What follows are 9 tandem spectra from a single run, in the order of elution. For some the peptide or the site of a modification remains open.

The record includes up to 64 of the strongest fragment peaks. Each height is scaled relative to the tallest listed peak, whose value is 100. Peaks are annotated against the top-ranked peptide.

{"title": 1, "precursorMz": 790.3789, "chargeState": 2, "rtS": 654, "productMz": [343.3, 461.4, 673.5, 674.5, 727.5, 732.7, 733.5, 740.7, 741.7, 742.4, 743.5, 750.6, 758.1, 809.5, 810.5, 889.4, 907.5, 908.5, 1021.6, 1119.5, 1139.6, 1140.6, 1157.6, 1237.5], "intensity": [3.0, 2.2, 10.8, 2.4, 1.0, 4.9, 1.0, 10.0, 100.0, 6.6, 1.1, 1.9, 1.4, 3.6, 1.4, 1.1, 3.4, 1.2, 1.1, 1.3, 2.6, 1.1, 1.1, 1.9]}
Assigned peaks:
- y6, 673.5
- y14^2, 740.7
- b9, 907.5
- y6 iso1, 674.5
- b9 iso1, 908.5
Best match: (+42.01)-GPQPDTTAPAAC(+57.02)VPR (prob. 55%)

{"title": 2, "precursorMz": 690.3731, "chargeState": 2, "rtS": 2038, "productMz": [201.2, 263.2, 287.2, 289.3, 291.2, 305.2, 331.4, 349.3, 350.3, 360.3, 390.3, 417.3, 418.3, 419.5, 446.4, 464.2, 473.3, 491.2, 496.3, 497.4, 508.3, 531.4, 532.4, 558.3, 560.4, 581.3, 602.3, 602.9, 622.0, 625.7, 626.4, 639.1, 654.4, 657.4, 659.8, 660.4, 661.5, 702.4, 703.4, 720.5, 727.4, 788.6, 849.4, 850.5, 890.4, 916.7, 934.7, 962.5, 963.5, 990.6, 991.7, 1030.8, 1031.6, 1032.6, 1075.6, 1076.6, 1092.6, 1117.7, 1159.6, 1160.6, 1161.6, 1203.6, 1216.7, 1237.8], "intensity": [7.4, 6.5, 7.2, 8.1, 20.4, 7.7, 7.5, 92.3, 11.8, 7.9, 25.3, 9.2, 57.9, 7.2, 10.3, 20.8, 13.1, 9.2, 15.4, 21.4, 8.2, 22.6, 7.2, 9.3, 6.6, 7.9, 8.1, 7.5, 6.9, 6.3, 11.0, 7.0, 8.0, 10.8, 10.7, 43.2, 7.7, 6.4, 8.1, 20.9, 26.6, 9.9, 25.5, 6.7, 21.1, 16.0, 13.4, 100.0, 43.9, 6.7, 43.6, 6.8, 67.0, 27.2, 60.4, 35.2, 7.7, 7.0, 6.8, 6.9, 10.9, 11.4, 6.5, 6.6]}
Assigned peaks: none made
Best match: unassigned

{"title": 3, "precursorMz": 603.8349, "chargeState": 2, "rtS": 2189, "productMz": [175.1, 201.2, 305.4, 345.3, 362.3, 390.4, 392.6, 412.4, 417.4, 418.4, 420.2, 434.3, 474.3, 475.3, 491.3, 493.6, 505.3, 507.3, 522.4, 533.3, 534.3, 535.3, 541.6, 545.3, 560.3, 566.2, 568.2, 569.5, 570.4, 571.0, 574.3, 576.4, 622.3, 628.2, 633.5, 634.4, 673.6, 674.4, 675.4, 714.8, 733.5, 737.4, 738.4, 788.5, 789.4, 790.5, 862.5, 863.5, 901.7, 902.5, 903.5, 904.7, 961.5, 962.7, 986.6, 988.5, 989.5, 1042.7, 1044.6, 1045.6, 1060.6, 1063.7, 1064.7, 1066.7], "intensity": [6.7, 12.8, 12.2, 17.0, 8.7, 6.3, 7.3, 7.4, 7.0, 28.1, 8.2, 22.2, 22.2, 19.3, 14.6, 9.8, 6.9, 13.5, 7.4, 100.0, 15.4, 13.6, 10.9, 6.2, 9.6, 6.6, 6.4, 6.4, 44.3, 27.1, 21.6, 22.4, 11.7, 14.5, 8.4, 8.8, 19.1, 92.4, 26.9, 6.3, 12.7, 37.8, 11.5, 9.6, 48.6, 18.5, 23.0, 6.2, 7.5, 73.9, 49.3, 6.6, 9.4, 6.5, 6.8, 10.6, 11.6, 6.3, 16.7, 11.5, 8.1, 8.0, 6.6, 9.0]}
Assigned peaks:
- y1 +R, 175.1
- y3 +VA, 345.3
- y4 +E, 474.3
- y6 +AE, 674.4
- y7 +D, 789.4
- b1 +(+304.21)-L, 418.4
- b2 +D, 533.3
- b4 +AE, 733.5
- b5 +E, 862.5
- b6 +V, 961.5
- a1, 390.4
- a2, 505.3
- a3, 576.4
- b2 iso1, 534.3
- y6 iso1, 675.4
- y7 iso1, 790.5
- b5 iso1, 863.5
- b6 iso1, 962.7
Best match: (+304.21)-LDAEEVAR (prob. 50%) or (+304.21)-LDEAELGR (prob. 25%)

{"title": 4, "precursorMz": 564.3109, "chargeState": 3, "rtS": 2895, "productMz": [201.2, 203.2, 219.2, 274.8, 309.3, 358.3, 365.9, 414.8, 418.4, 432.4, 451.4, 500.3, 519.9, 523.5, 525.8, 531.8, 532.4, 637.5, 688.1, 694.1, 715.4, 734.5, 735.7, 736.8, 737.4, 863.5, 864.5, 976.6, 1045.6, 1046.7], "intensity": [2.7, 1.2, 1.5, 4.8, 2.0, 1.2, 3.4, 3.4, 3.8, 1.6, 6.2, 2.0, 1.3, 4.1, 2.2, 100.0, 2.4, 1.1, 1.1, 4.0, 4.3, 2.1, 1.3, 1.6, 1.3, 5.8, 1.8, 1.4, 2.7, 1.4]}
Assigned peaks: none made
Best match: no peptide assigned

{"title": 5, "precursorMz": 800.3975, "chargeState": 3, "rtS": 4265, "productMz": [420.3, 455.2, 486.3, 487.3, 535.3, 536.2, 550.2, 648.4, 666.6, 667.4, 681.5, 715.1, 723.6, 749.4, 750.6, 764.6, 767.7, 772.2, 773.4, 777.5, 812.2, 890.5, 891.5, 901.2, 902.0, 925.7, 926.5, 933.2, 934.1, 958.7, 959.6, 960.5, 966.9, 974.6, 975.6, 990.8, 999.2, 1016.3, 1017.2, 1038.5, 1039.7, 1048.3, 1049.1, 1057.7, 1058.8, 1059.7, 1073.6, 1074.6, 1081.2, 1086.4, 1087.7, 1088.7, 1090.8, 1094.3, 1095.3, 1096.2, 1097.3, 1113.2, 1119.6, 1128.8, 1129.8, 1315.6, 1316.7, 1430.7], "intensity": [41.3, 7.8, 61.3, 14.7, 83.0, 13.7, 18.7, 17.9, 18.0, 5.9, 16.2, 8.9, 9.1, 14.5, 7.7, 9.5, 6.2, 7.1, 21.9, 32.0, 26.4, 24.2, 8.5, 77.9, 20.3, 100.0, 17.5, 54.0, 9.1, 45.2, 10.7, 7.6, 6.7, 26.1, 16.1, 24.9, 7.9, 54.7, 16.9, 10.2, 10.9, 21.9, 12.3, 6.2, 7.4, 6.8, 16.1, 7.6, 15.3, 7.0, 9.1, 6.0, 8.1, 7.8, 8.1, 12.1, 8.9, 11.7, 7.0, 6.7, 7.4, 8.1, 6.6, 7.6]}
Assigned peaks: none made
Best match: not identified

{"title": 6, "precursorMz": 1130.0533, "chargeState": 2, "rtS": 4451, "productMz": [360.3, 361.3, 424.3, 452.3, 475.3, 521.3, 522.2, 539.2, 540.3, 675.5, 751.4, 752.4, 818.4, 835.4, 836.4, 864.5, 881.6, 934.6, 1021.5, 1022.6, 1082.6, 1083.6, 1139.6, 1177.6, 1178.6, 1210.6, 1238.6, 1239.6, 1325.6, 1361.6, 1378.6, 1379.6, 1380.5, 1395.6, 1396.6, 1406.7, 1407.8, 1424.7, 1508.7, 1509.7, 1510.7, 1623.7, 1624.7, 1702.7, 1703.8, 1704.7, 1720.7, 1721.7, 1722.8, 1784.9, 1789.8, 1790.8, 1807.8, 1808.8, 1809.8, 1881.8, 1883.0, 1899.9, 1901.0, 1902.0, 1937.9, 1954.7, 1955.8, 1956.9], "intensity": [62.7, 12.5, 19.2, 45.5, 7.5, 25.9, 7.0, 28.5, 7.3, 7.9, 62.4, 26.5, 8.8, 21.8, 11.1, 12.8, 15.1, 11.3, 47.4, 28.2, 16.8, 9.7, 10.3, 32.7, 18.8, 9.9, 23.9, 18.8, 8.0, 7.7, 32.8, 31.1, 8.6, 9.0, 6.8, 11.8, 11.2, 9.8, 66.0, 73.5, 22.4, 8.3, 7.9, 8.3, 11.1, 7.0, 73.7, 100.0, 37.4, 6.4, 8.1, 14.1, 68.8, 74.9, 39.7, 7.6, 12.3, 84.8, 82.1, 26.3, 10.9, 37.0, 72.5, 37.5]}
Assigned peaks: none made
Best match: none found

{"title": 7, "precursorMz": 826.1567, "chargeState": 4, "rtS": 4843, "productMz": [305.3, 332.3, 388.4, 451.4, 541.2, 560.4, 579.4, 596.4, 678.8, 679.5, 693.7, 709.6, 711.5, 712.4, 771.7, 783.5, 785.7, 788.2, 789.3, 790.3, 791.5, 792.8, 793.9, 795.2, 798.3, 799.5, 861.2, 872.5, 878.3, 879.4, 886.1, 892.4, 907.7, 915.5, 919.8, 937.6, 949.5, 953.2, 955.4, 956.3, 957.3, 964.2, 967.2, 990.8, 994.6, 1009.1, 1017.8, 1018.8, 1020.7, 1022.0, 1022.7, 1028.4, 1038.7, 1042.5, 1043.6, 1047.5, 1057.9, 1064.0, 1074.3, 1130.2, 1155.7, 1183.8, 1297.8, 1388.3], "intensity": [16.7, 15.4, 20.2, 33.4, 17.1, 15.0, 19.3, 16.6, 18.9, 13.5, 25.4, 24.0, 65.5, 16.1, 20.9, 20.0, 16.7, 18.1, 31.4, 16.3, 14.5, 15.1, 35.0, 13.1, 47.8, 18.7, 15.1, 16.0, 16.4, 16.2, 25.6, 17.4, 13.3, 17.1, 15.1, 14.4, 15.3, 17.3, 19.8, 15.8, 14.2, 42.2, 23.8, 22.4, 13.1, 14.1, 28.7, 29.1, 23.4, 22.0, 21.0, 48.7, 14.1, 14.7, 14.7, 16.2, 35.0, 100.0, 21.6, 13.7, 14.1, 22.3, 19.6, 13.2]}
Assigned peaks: none made
Best match: unknown

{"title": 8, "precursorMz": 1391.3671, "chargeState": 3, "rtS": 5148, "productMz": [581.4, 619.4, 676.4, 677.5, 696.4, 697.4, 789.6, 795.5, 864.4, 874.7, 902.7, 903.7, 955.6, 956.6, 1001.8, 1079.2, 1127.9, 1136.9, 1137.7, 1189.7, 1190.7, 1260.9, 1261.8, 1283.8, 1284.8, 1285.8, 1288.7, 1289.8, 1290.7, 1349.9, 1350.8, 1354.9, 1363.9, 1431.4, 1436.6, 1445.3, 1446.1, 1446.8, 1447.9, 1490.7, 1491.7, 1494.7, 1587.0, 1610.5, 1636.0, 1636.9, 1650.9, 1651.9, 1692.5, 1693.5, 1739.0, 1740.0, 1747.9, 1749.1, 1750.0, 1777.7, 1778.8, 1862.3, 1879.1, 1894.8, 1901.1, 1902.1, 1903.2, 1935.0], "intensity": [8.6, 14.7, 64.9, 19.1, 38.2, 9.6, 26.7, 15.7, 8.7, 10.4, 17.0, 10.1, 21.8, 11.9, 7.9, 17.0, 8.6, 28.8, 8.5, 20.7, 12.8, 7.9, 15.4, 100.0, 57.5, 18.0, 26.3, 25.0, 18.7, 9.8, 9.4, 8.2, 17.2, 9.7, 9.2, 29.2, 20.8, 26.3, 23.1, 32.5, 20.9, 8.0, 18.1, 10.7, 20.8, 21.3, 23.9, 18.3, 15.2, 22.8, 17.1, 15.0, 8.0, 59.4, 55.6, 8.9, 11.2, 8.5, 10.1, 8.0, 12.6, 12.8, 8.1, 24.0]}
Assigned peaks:
- y3 +PAK(+304.21), 619.4
- y4 +G, 676.4
- y6 +LI, 902.7
- y7 +V, 1001.8
- y10 +PGQ, 1283.8
- y11 +Y, 1446.8
- y13 +GF, 1650.9
- y15 +SY, 1901.1
- y29^2, 1739.0
- b2 +(+304.21)-LY, 581.4
- b3 +D, 696.4
- b4 +V, 795.5
- b5 +C(+57.02), 955.6
- b7 +PH, 1189.7
- b8 +V, 1288.7
- b10 +SD, 1490.7
- b13 +SGL, 1747.9
- b13^2, 874.7
- b14 +F, 1894.8
- b16^2 +FD, 1079.2
- b17^2 +D, 1136.9
- b19^2 +SY, 1261.8
- b21^2 +GF, 1363.9
- b22^2 +Y, 1445.3
- b26^2, 1636.0
- b27^2 +L, 1692.5
- b28^2 +I, 1749.1
- b29^2 +G, 1777.7
- y20-H2O^2, 1260.9
- b21-H2O^2, 1354.9
- y5 or b11^2, 789.6
- y4 iso1, 677.5
- b3 iso1, 697.4
- y6 iso1, 903.7
- b5 iso1, 956.6
- b7 iso1, 1190.7
- y10 iso1, 1284.8
- b8 iso1, 1289.8
- y11 iso1, 1447.9
- b10 iso1, 1491.7
- y13 iso1, 1651.9
- y15 iso1, 1902.1
Best match: (+304.21)-LYDVC(+57.02)PHVSDSGLFFDDSYGFYPGQVLIGPAK(+304.21) (prob. 99%)

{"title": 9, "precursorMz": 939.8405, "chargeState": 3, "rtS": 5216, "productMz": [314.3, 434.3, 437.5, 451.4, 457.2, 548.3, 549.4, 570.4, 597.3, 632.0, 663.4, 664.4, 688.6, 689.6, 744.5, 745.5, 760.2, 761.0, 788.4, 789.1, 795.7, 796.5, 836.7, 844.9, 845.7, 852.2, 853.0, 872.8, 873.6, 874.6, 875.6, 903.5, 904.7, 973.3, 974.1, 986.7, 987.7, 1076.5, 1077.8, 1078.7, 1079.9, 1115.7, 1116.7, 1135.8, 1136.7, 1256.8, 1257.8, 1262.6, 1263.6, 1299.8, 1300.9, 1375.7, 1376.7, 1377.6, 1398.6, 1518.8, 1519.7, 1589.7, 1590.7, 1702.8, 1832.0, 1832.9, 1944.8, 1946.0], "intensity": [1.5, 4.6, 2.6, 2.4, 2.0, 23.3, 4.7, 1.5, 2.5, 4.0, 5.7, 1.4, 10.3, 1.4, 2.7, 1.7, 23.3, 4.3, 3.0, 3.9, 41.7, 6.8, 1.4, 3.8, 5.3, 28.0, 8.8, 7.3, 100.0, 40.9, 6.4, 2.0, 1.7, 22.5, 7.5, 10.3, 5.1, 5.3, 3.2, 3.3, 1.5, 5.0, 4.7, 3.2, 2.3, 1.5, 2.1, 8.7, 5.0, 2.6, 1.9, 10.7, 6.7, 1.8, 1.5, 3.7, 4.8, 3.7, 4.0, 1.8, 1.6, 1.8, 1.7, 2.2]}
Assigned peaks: none made
Best match: none found

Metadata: Biological source: Rattus rattus. Recorded for this sample: material: INS-1E insulinoma cells; strain: INS-1E. Proteolysis was carried out with trypsin. These are CID spectra acquired on LTQ Orbitrap Velos. MS2 resolution: low (0.5 m/z tolerance).